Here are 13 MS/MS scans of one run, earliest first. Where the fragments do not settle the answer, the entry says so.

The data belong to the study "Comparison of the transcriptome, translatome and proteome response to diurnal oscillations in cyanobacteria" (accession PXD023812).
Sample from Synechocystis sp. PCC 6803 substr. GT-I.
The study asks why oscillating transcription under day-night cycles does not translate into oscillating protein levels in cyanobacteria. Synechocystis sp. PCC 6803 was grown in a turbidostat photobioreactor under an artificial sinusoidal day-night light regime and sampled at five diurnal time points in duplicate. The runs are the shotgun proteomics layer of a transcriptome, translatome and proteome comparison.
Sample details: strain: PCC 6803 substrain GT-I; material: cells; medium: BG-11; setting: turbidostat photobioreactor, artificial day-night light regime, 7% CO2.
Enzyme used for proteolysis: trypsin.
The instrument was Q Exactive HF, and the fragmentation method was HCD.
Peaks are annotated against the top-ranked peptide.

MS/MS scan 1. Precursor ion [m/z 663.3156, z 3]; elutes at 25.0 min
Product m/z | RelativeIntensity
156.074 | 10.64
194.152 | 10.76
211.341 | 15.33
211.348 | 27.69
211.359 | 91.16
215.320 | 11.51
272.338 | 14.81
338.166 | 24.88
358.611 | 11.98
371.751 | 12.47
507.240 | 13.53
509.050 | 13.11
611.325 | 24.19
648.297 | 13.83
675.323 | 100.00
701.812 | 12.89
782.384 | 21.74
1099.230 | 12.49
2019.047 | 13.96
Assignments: 338.17: y6++ | 507.24: y4 | 611.33: y6-CH4SO | 648.30: b12-NH3++ | 675.32: y6 | 782.38: b7
Shortlist:
  LGDRDPQSNN[+0.9840]LTPAAM[+15.9949]NR with an M+1 precursor	35%
  LGDRDPQSN[+0.9840]NLTPAAM[+15.9949]NR with an M+1 precursor	25%
  none of these	40%

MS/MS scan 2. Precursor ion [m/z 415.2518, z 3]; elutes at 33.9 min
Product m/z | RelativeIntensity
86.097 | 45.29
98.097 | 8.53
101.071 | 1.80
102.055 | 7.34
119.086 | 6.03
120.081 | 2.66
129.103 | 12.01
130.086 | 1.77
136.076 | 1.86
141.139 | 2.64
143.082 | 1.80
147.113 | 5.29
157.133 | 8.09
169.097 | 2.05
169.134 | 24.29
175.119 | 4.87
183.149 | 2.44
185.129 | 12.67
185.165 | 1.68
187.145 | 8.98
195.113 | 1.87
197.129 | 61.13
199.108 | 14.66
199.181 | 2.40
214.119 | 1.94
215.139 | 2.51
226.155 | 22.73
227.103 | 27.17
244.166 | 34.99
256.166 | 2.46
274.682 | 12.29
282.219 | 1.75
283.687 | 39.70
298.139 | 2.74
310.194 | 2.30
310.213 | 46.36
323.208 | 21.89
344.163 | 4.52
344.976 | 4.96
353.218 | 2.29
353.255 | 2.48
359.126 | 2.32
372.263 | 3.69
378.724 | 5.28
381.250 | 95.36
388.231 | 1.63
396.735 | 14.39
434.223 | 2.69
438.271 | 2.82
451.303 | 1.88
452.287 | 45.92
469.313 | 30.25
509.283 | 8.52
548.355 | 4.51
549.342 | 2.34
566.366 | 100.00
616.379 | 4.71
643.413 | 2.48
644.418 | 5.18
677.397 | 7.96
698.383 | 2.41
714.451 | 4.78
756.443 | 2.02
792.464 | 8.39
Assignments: 86.10: immonium L/I | 98.10: a1 | 102.06: immonium E | 129.10: y1-H2O | 130.09: y1-NH3 | 143.08: internal AA | 147.11: y1 | 157.13: internal AI-CO | 169.10: internal AP | 169.13: a2 | 185.13: internal AI | 195.11: internal PP | 197.13: b2 | 199.11: internal PE-CO | 226.16: y2-H2O | 227.10: internal PE | 244.17: y2 | 256.17: internal AIA | 282.22: a3 | 283.69: y5++ | 298.14: internal APE | 310.21: b3 | 323.21: internal PPK | 353.22: internal IAAP | 353.26: a4 | 372.26: y3 | 381.25: b4 | 396.74: y7++ | 451.30: y4-H2O | 452.29: b5 | 469.31: y4 | 549.34: b6 | 566.37: y5 | 677.40: y6-H2O | 792.46: y7
Shortlist:
  [+26.0157]-VAIAAPEPPKPK	90%
Stretches of unproven order: V1-A2

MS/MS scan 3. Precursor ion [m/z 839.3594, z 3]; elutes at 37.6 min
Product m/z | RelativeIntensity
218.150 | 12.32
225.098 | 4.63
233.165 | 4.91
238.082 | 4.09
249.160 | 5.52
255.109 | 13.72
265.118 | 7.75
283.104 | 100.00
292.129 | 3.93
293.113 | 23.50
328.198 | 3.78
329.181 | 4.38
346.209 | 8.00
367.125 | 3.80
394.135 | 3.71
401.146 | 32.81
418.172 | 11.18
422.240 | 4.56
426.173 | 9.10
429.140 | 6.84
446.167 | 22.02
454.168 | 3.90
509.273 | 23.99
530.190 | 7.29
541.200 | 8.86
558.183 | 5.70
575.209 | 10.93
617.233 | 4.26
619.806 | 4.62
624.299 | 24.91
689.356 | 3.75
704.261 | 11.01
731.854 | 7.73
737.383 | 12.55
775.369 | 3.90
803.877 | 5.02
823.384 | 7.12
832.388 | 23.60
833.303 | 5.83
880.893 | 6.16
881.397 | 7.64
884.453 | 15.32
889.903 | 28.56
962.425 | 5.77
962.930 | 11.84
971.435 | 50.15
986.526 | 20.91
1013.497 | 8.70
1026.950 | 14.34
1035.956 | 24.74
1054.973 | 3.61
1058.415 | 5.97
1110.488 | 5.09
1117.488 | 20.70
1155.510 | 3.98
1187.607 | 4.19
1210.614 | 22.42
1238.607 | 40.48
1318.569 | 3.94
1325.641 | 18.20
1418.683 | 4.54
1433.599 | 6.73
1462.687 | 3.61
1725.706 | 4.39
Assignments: 218.15: y2 | 225.10: internal SH | 255.11: a3 | 265.12: internal YE-CO | 283.10: b3 | 292.13: internal QY | 293.11: internal YE | 328.20: y3-H2O | 329.18: y3-NH3 | 346.21: y3 | 418.17: a4 | 429.14: b4-NH3 | 446.17: b4 | 509.27: y4 | 558.18: b5-NH3 | 575.21: b5 | 619.81: y10++ | 624.30: y5 | 731.85: y12++ | 737.38: y6 | 775.37: y13++ | 803.88: y14++ | 823.38: y15-H2O++ | 832.39: y15++ | 880.89: y16-H2O++ | 881.40: y16-NH3++ | 884.45: y7 | 889.90: y16++ | 962.43: y17-H2O++ | 962.93: y17-NH3++ | 971.44: y17++ | 1013.50: y8 | 1026.95: y18-H2O++ | 1035.96: y18++ | 1117.49: y19++ | 1238.61: y10 | 1325.64: y11 | 1462.69: y12
Shortlist:
  N[-17.0265]GQYEYDGGSHSPQEFIDYQAK	60%
  NGQ[-17.0265]YEYDGGSHSPQEFIDYQAK	15%
  none of these	25%

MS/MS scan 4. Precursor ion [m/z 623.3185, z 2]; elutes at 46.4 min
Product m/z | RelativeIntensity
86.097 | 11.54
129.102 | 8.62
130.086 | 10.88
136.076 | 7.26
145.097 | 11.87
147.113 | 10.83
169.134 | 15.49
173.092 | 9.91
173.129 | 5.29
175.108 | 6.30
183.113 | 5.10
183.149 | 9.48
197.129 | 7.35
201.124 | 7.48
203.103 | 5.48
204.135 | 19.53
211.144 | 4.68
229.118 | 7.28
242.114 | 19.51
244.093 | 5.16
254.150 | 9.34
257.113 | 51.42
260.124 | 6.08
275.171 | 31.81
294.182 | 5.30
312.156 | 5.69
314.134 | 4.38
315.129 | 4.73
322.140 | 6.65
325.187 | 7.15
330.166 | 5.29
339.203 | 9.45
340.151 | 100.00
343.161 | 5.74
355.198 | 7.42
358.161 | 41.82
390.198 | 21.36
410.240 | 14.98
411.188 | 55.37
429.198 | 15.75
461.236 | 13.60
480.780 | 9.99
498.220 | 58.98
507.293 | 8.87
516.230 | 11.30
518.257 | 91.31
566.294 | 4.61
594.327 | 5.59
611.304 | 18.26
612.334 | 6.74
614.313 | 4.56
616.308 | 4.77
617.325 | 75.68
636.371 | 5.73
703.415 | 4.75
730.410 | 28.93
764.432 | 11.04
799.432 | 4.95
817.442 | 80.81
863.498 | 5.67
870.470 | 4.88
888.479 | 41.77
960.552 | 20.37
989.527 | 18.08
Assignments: 86.10: immonium L/I | 129.10: y1-H2O | 130.09: y1-NH3 | 145.10: internal TA-CO | 147.11: y1 | 173.09: internal TA | 173.13: internal VT-CO | 183.11: internal VT-H2O | 201.12: internal VT | 204.14: y2 | 229.12: a2 | 242.11: internal TAS-H2O | 244.09: internal GAD | 257.11: b2 | 260.12: internal TAS | 275.17: y3 | 315.13: internal GADA | 330.17: a3 | 340.15: b3-H2O | 343.16: internal VGAD | 358.16: b3 | 390.20: y4 | 411.19: b4-H2O | 429.20: b4 | 461.24: y5 | 498.22: b5-H2O | 516.23: b5 | 518.26: y6 | 611.30: b6-H2O | 614.31: precursor-H2O++ | 617.33: y7 | 730.41: y8 | 799.43: y9-H2O | 817.44: y9 | 870.47: y10-H2O | 888.48: y10 | 989.53: y11
Shortlist:
  [+27.9949]-EVTASLVGADAGK	90%
Stretches of unproven order: E1-V2

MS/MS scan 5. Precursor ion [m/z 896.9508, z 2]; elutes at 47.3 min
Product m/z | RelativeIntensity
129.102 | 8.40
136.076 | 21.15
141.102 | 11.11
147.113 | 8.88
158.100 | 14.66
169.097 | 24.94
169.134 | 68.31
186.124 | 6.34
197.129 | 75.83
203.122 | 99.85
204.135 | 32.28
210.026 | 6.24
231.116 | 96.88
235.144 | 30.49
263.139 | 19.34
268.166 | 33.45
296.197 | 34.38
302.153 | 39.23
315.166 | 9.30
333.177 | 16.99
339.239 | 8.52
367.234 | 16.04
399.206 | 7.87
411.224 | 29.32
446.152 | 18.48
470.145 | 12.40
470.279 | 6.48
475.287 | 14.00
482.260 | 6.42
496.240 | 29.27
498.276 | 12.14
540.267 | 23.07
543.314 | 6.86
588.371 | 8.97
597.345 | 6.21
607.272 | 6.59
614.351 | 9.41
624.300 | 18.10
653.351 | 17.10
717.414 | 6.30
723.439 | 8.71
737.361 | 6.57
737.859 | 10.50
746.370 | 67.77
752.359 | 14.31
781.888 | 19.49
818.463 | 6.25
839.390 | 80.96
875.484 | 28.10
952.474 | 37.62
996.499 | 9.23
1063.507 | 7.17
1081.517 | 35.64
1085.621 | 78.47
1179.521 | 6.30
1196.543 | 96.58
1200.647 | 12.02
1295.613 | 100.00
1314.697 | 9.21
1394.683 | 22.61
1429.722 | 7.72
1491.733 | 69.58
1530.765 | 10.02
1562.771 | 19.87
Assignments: 129.10: y1-H2O | 136.08: immonium Y | 147.11: y1 | 235.14: a2 | 263.14: b2 | 475.29: y5 | 543.31: y11++ | 588.37: y6 | 717.41: y7 | 818.46: y8 | 875.48: y9 | 1085.62: y11 | 1200.65: y12 | 1314.70: y13 | 1429.72: y14 | 1530.77: y15
Shortlist:
  VYTN[+0.9840]NDPLGTELGGTLK	90%
  VYTNN[+0.9840]DPLGTELGGTLK	5%
Stretches of unproven order: V1-Y2, P7-L8, G13-L16
Likely interfering peptide: MVAPVVDEISQQYEGK, charge 2, m/z 896.94; its peaks: 204.14: y2 | 231.12: b2 | 302.15: b3 | 333.18: y3 | 399.21: b4 | 496.24: y4 | 498.28: b5 | 597.35: b6 | 624.30: y5 | 752.36: y6 | 839.39: y7 | 952.47: y8 | 1081.52: y9 | 1196.54: y10 | 1295.61: y11 | 1394.68: y12 | 1491.73: y13 | 1562.77: y14

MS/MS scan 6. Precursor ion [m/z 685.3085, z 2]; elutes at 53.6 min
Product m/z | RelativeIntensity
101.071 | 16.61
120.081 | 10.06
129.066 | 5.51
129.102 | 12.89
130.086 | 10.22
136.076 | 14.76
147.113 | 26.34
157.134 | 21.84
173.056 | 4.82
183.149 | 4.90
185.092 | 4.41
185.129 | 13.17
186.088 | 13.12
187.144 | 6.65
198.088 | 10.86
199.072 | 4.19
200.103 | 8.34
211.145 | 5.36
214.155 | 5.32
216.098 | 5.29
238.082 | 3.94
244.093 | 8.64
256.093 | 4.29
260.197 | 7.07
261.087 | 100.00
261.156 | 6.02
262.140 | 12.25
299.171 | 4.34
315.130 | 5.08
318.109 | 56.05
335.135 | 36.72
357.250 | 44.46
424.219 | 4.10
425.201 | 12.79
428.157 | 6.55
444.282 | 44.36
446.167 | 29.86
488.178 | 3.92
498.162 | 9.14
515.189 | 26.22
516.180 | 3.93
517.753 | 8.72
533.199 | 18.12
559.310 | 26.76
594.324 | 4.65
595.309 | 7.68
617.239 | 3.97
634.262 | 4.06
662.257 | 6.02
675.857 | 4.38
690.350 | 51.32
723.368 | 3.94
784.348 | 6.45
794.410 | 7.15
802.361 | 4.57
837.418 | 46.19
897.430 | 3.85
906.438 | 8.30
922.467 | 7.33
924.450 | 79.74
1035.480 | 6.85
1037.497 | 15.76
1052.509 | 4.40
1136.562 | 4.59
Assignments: 101.07: immonium Q | 120.08: immonium F | 129.10: y1-H2O | 130.09: y1-NH3 | 136.08: immonium Y | 147.11: y1 | 183.15: internal PL-CO | 185.09: internal SP | 186.09: internal GQ | 198.09: internal QS-H2O | 211.15: internal PL | 216.10: internal QS | 260.20: y2 | 261.09: b2 | 318.11: b3 | 357.25: y3 | 428.16: b4-H2O | 444.28: y4 | 446.17: b4 | 515.19: b5-H2O | 517.75: y9-H2O++ | 533.20: b5 | 559.31: y5 | 662.26: b6-H2O | 690.35: y6 | 837.42: y7 | 906.44: y8-H2O | 924.45: y8 | 1035.48: y9-NH3 | 1052.51: y9
Shortlist:
  YN[-17.0265]GQSFMDSPLK	70%
  none of these	30%

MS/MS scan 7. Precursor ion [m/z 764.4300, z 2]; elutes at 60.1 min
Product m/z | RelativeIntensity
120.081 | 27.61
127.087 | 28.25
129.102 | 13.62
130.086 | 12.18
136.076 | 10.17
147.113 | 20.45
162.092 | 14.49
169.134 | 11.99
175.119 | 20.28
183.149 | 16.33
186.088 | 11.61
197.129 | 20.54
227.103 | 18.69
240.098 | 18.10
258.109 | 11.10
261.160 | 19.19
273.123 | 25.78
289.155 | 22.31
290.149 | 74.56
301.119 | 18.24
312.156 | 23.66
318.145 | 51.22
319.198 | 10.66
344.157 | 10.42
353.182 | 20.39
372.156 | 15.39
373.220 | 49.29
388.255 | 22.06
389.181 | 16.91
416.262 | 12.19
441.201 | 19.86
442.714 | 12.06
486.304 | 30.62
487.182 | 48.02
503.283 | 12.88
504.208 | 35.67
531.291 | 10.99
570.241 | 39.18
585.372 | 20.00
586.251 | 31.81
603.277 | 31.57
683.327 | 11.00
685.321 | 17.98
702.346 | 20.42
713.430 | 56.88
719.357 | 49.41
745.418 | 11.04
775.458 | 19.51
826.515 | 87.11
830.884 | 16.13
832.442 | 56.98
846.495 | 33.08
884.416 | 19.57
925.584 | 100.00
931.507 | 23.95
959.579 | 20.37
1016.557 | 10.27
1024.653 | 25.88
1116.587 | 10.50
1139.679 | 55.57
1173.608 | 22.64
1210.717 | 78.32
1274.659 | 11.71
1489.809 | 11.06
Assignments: 127.09: a1 | 136.08: immonium Y | 175.12: y1 | 290.15: a2 | 301.12: b2-NH3 | 318.15: b2 | 372.16: b3-NH3 | 373.22: y3 | 389.18: b3 | 486.30: y4 | 487.18: b4-NH3 | 504.21: b4 | 585.37: y5 | 586.25: b5-NH3 | 603.28: b5 | 685.32: b6-NH3 | 702.35: b6 | 713.43: y6 | 826.52: y7 | 925.58: y8 | 1024.65: y9 | 1139.68: y10 | 1210.72: y11
Shortlist:
  [+26.0157]-QYADVVIQVLPTR	60%
  none of these	40%

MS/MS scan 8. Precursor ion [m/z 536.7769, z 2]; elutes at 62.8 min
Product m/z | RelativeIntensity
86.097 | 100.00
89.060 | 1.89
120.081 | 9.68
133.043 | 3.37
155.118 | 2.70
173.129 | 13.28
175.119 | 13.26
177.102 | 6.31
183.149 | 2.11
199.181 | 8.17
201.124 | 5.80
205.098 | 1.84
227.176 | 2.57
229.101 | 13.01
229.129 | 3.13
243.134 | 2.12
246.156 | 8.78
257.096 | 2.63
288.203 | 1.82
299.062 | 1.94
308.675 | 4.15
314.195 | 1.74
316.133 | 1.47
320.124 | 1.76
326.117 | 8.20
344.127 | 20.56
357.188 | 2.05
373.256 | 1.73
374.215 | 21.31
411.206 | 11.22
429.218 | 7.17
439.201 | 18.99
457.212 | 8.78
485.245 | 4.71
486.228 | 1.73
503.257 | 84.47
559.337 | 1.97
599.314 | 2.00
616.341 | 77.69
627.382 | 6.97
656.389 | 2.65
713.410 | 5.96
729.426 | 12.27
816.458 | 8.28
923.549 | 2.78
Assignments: 86.10: immonium L/I | 173.13: internal LS-CO | 175.12: y1 | 199.18: internal LI-CO | 201.12: internal LS | 227.18: internal LI | 229.10: a2 | 229.13: y2-NH3 | 243.13: internal IE | 246.16: y2 | 257.10: b2 | 308.68: y5++ | 316.13: a3 | 326.12: b3-H2O | 344.13: b3 | 357.19: y3-NH3 | 374.22: y3 | 429.22: a4 | 439.20: b4-H2O | 457.21: b4 | 485.25: y4-H2O | 486.23: y4-NH3 | 503.26: y4 | 599.31: y5-NH3 | 616.34: y5 | 729.43: y6 | 816.46: y7
Shortlist:
  C[+39.9949]LSLIEQAR	75%
  none of these	25%

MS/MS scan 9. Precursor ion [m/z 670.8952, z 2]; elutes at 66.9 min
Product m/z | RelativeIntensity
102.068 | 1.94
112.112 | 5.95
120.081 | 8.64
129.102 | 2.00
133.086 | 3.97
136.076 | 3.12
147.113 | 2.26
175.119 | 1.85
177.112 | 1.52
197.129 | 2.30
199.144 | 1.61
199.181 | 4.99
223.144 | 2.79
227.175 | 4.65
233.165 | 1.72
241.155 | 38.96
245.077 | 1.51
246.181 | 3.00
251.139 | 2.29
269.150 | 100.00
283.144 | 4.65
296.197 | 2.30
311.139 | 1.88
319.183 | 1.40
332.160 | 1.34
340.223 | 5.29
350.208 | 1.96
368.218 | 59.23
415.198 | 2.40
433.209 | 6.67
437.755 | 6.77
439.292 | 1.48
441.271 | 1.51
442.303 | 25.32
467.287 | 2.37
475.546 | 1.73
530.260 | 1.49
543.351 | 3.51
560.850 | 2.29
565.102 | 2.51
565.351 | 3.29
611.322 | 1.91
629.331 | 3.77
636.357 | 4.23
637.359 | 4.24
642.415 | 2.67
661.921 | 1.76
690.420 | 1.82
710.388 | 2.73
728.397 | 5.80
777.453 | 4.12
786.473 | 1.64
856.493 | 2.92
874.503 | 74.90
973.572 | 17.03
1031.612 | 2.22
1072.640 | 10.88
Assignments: 120.08: immonium F | 129.10: y1-H2O | 147.11: y1 | 197.13: internal VP | 199.14: internal VV | 241.16: a2 | 246.18: y2 | 251.14: b2-H2O | 269.15: b2 | 296.20: internal VVP | 332.16: internal PSF | 340.22: a3 | 350.21: b3-H2O | 368.22: b3 | 433.21: internal PSFT | 437.76: y8++ | 439.29: a4 | 442.30: y4 | 467.29: b4 | 530.26: internal PSFTP | 543.35: y5 | 629.33: internal PSFTPV | 690.42: y6 | 777.45: y7 | 856.49: y8-H2O | 874.50: y8 | 973.57: y9 | 1072.64: y10
Shortlist:
  [+26.0157]-ELVVPSFTPVVK	85%
  none of these	15%
Stretches of unproven order: E1-L2, P9-V10

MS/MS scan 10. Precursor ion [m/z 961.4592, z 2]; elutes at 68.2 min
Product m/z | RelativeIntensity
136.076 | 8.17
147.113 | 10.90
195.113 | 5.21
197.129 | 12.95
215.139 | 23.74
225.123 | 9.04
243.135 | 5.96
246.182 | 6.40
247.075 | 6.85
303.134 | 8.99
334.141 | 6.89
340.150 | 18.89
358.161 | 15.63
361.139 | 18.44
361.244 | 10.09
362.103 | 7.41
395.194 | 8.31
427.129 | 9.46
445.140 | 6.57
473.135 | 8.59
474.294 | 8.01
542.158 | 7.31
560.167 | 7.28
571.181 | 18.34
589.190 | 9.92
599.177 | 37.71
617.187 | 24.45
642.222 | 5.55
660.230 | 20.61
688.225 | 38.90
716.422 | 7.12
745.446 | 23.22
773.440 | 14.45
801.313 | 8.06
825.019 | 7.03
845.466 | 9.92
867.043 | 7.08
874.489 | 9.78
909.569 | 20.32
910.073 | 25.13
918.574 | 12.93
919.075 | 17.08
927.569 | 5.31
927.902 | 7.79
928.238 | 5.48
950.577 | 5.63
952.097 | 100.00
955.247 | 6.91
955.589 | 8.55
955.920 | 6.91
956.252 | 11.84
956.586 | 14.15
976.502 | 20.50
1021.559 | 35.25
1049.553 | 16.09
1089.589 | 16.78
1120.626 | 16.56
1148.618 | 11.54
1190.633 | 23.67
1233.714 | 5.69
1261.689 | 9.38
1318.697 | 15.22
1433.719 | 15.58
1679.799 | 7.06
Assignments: 147.11: y1 | 215.14: a2 | 225.12: b2-H2O | 243.14: b2 | 246.18: y2 | 340.15: b3-H2O | 358.16: b3 | 362.10: internal DMN[+0.9840] | 474.29: y4 | 716.42: y6 | 845.47: y7 | 976.50: y8 | 1089.59: y9 | 1190.63: y10 | 1261.69: y11 | 1318.70: y12 | 1433.72: y13 | 1679.80: y15
Shortlist:
  EIDMN[+0.9840]GATLMELEDIVK	99%
Stretches of unproven order: E1-I2, L12-E13, D14-I15

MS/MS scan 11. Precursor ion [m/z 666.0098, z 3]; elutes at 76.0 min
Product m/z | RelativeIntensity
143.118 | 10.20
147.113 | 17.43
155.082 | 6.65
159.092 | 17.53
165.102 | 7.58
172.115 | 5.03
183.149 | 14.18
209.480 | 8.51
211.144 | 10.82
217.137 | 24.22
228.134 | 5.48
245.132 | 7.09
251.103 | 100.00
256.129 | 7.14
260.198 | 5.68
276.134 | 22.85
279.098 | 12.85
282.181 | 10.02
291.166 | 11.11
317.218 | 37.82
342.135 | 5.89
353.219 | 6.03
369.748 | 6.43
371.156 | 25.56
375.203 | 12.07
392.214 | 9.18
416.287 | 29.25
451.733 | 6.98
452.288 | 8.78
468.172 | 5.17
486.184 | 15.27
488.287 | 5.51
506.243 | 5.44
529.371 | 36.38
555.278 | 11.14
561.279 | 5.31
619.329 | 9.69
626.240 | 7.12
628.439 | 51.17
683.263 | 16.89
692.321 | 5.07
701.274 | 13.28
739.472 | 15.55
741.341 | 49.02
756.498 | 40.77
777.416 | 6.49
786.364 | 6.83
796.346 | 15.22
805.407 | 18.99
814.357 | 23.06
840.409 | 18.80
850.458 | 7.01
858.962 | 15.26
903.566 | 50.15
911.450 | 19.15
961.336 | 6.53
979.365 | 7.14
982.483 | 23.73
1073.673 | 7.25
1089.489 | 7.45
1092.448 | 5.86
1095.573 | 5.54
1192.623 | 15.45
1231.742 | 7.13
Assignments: 147.11: y1 | 155.08: internal PG | 228.13: internal QV | 251.10: a2 | 256.13: internal PGT | 260.20: y2 | 276.13: internal FQ | 279.10: b2 | 317.22: y3 | 371.16: internal PGTD | 375.20: internal FQV | 416.29: y4 | 452.29: y8++ | 486.18: internal PGTDN[+0.9840] | 488.29: internal LFQV | 529.37: y5 | 628.44: y6 | 739.47: y7-NH3 | 756.50: y7 | 858.96: y17++ | 903.57: y8 | 979.37: b10 | 1073.67: y10 | 1092.45: b11 | 1231.74: y12
Shortlist:
  DYPGTDN[+0.9840]GTGLFQVLVGLK with an M+1 precursor	90%
Stretches of unproven order: D1-Y2, P3-N7, G8-T9

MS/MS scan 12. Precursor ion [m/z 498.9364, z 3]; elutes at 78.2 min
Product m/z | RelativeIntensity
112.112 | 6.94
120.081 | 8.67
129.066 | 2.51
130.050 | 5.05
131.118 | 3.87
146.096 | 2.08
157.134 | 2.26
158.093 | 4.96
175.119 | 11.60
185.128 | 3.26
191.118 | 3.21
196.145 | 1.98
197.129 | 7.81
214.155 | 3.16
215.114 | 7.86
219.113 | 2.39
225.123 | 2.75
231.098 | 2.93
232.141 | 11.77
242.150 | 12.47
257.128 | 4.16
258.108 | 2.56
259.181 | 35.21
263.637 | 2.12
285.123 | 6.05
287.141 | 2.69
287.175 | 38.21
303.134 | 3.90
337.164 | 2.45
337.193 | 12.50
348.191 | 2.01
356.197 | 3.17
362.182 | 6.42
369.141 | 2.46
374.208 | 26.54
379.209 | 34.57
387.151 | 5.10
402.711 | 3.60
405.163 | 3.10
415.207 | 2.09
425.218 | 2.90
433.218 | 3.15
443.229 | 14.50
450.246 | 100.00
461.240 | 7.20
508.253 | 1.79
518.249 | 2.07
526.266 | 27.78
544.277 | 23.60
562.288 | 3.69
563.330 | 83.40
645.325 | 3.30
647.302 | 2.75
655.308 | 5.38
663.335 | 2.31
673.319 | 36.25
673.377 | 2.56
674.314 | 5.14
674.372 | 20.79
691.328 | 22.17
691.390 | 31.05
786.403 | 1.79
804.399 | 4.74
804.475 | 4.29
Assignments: 120.08: immonium F | 146.10: a1 | 157.13: internal IA-CO | 158.09: y1-NH3 | 175.12: y1 | 185.13: internal IA | 191.12: internal AF-CO | 214.16: internal LQ-CO | 215.11: y2-NH3 | 219.11: internal AF | 231.10: internal TE | 232.14: y2 | 242.15: internal LQ | 259.18: a2 | 287.18: b2 | 356.20: b3-H2O | 362.18: y3-NH3 | 374.21: b3 | 379.21: y3 | 405.16: internal SSTE | 433.22: y4-NH3 | 443.23: b4-H2O | 450.25: y4 | 461.24: b4 | 544.28: b5-H2O | 562.29: b5 | 563.33: y5 | 663.34: a6 | 673.32: b6-H2O | 691.33: b6 | 691.39: y6 | 786.40: b7-H2O | 804.48: y7
Shortlist:
  [+26.0157]-FLSSTELQIAFGR	90%
Stretches of unproven order: F1-L2

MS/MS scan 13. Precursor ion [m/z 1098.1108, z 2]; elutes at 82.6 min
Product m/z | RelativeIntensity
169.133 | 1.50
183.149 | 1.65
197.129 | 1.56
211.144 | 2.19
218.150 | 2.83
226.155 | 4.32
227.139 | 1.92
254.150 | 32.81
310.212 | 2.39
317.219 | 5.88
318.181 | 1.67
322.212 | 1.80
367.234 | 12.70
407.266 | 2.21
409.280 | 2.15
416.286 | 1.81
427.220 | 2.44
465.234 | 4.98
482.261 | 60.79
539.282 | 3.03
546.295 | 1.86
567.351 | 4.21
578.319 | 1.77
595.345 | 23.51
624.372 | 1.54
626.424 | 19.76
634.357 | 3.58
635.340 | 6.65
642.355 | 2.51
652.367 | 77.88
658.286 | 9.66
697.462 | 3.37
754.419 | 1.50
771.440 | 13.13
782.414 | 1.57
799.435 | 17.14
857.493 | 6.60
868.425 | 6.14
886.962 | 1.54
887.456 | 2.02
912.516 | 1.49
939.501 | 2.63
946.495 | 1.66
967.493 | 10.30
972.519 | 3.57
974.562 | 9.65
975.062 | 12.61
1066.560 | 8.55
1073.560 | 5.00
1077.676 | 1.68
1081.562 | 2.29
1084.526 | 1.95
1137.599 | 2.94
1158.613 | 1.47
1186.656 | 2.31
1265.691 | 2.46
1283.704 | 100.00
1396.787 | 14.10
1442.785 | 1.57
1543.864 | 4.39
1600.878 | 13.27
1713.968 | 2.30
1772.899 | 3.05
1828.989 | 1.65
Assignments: 183.15: internal IP-CO | 211.14: internal IP | 218.15: y2 | 226.16: a2 | 254.15: b2 | 310.21: internal PLV | 317.22: y3 | 318.18: internal LGF | 367.23: b3 | 409.28: internal PLVV | 416.29: y4 | 427.22: internal PLTD | 465.23: b4-NH3 | 482.26: b4 | 567.35: a5 | 578.32: b5-NH3 | 595.35: b5 | 624.37: a6 | 626.42: y6 | 634.36: b6-H2O | 635.34: b6-NH3 | 642.36: y12++ | 652.37: b6 | 658.29: internal PLTDC[+57.0215]A | 697.46: y7 | 771.44: a7 | 782.41: b7-NH3 | 799.44: b7 | 857.49: y8 | 912.52: b8 | 972.52: y9 | 1073.56: y10 | 1186.66: y11 | 1265.69: y12-H2O | 1283.70: y12 | 1396.79: y13 | 1543.86: y14 | 1600.88: y15 | 1713.97: y16 | 1828.99: y17
Shortlist:
  [+26.0157]-INLDLGFIPLTDC[+57.0215]APLVVAK	85%
  none of these	15%
Stretches of unproven order: I1-N2, P15-L16, A19-K20